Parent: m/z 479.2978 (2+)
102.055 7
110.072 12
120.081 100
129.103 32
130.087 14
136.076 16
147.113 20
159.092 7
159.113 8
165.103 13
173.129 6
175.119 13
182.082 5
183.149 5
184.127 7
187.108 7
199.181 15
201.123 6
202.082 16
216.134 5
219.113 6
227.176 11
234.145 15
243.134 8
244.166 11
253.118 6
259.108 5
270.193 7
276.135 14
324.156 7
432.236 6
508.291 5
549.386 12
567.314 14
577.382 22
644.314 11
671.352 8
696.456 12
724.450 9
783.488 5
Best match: RLPPLFSK
Confidence: 99%
Modifications: none; Calculated monoisotopic mass: 956.5807 Da; Explained intensity: 49%; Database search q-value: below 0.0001; Precursor neutral mass: 956.581 Da; Residues whose order the peaks leave open: R1-L2, P3-L5
Peak assignments: y1 at 147.113; y2 at 234.145; b2 at 270.193; b5 at 577.382; b6 at 724.450; y1-18 at 129.103; y1-17 at 130.087; y2-18 at 216.134; a5 at 549.386; a6 at 696.456; F immonium at 120.081

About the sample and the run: Sample source (organism): Drosophila melanogaster. The peptides come from proteins digested with trypsin. Data were collected with HCD fragmentation on Q Exactive.